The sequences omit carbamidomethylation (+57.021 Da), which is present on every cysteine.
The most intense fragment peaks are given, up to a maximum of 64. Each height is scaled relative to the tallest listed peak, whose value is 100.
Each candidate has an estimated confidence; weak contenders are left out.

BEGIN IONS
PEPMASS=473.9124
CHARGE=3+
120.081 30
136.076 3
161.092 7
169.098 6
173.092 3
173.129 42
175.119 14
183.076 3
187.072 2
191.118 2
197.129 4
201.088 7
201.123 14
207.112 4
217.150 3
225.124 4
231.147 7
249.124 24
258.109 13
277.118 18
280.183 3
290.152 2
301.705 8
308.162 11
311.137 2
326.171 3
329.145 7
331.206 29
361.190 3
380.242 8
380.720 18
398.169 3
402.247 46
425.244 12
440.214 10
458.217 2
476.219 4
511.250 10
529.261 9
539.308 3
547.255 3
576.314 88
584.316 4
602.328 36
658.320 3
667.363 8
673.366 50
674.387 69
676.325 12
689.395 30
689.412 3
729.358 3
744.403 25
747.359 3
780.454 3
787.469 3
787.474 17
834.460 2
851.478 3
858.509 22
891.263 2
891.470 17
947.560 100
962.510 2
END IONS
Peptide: SLADAAFAAEAGAVR - 0.99
PTMs: none
Calculated mass: 1418.7154 Da
Error: -0.0 ppm
Intensity explained: 39%
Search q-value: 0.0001
Source protein: Unc-112-related protein-like (LOC113498775, A0A7E5W284)
Residues: 504-518
Residues the ladder does not order: S1-L2, A3-A5, E10-A11, G12-V14
Identified fragments: 120.081 imm(F), 173.129 a2, 175.119 y1, 201.123 b2, 258.109 internal-ADA, 290.152 internal-AAF, 329.145 internal-ADAA, 361.190 internal-AAFA, 402.247 y4, 440.214 b5-H2O, 458.217 b5, 511.250 b6-H2O, 529.261 b6, 584.316 y6-H2O, 602.328 y6, 658.320 b7-H2O, 673.366 y7, 676.325 b7, 729.358 b8-H2O, 744.403 y8, 747.359 b8, 891.470 y9, 962.510 y10

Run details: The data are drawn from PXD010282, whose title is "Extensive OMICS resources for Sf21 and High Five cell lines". The study's record names Spodoptera frugiperda and Trichoplusia ni. Recorded for this sample: strain: High Five; material: cells; extract: tryptic peptides, high pH reversed-phase prefractionated; method: MaxQuant Andromeda peak list, HCD FTMS. Digestion enzyme: trypsin. Charge deconvolution was applied to those fragments whose charge was readable.